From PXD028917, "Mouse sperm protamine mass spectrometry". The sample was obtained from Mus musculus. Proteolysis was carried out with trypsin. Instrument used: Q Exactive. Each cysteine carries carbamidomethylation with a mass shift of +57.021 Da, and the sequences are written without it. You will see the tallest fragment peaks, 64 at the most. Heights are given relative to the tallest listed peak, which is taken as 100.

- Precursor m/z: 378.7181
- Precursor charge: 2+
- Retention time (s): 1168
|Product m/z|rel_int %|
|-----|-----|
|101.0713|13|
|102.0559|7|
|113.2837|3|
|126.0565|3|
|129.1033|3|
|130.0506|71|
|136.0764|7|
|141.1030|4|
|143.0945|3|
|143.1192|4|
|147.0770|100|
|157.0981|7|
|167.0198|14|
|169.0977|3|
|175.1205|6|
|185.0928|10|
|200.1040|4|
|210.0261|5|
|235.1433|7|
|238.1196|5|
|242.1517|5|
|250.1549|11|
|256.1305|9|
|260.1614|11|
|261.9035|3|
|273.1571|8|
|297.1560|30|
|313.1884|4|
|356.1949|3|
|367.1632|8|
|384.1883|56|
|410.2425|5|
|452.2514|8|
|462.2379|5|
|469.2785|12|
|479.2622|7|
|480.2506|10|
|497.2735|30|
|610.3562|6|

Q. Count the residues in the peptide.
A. A total of 7 residues.

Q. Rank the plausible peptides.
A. SPAQILQ
Probability correct: 95%
Next best: n/a

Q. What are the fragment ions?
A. {"147.0770": "y1", "130.0506": "y1-NH3", "384.1883": "b4", "497.2735": "b5", "297.1560": "internal PAQ", "101.0713": "Imm-Q", "469.2785": "a5", "260.1614": "y2", "480.2506": "b5-NH3", "185.0928": "b2", "256.1305": "b3", "367.1632": "b4-NH3", "157.0981": "a2", "479.2622": "b5-H2O", "610.3562": "b6", "242.1517": "y2-H2O", "238.1196": "b3-H2O", "410.2425": "internal PAQI", "141.1030": "internal PA-CO", "200.1040": "internal AQ", "313.1884": "internal AQI", "169.0977": "internal PA", "356.1949": "a4"}

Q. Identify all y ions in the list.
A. y1 and y2.